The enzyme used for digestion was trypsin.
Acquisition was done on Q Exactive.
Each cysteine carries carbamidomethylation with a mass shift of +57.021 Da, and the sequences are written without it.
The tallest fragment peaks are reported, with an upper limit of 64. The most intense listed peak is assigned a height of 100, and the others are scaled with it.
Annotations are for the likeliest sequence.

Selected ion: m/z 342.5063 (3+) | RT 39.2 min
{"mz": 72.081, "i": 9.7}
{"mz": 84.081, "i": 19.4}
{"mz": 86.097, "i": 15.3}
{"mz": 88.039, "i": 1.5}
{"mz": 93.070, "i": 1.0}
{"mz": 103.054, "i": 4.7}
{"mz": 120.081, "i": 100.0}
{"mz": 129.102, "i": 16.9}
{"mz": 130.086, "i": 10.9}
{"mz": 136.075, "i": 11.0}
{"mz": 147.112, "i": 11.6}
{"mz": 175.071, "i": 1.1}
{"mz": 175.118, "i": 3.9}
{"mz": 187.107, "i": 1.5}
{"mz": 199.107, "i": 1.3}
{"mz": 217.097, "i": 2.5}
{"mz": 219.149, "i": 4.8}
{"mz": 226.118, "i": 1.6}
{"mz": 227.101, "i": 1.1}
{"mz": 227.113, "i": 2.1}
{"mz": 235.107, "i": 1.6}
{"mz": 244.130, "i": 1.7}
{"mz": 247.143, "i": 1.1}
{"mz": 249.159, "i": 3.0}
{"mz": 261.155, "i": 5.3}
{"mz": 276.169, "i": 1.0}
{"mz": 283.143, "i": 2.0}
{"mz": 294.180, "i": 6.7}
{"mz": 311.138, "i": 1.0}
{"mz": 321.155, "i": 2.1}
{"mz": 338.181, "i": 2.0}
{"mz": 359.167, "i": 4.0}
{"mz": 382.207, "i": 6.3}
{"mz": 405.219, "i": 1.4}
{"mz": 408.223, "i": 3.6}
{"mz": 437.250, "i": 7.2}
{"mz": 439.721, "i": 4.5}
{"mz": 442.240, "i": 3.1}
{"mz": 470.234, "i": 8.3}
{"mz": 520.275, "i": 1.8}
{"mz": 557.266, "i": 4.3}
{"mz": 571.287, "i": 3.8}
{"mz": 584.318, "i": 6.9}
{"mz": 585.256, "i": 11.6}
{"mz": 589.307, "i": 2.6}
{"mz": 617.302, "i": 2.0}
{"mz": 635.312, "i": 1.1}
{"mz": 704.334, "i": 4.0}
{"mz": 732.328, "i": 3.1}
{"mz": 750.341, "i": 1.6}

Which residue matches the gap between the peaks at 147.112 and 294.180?
It works out to 147.068, which fits phenylalanine (F) (residue mass 147.068).

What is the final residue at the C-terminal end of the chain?
Lysine, i.e. K.

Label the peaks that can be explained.
147.112 -> y1, 294.180 -> y2, 520.275 -> y4, 382.207 -> y6^2, 439.721 -> y7^2, 732.328 -> b6, 129.102 -> y1-H2O, 130.086 -> y1-NH3, 276.169 -> y2-H2O, 235.107 -> a2, 704.334 -> a6, 199.107 -> int(PE-CO), 227.101 -> int(PE), 359.167 -> int(DSR), 470.234 -> int(SRPE), 84.081 -> imm. K-NH3, 88.039 -> imm. D, 120.081 -> imm. F

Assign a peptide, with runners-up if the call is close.
FDSRPEFK
Probability: 0.99

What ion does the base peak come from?
Peak m/z 120.081 -> imm. F: the immonium ion of phenylalanine.

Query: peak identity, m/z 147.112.
The ion y1 accounts for m/z 147.112: the last residue (K), charge 1+.

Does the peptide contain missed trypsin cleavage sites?
None.